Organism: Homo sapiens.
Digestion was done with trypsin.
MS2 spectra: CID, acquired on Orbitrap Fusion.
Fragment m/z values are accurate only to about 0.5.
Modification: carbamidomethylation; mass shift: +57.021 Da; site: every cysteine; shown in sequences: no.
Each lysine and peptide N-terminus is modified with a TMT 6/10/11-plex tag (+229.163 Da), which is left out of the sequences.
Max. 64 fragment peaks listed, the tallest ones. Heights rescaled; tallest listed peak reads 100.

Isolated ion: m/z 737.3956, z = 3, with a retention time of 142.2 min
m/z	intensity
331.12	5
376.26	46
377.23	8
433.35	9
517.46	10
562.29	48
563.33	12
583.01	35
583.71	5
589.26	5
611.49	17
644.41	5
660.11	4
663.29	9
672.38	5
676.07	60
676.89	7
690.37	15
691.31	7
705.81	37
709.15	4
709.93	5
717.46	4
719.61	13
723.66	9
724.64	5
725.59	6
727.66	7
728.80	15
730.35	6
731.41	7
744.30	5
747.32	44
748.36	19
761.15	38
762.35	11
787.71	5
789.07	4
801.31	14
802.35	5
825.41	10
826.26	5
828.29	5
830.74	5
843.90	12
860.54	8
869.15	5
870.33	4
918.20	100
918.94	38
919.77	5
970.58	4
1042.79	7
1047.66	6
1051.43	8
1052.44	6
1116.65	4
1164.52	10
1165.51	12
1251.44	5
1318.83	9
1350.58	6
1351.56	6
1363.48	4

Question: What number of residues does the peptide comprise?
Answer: Residues: 15.

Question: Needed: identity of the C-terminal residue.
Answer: Lysine [K].

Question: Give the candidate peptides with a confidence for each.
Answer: TPNCVSYLGELGQWK
Chance of being right: 0.99

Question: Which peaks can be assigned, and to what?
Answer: y1 = 376.26 | y2 = 562.29 | y3 = 690.37 | y4 = 747.32 | y5 = 860.54 | y10 2+ = 705.81 | b1 = 331.12 | b5 = 801.31 | b7 = 1051.43 | b8 = 1164.52 | b8 2+ = 583.01 | b9 2+ = 611.49 | b10 = 1350.58 | b10 2+ = 676.07 | b12 2+ = 761.15 | b13 2+ = 825.41 | b14 2+ = 918.20 | y3-H2O = 672.38 | y4-NH3 = 730.35 | b7-H2O 2+ = 517.46 | y1 isotope = 377.23 | y2 isotope = 563.33 | y3 isotope = 691.31 | y4 isotope = 748.36 | b5 isotope = 802.35 | b7 isotope = 1052.44

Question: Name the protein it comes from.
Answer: Lymphocyte antigen 75 (LY75, O60449), residues 459 to 473.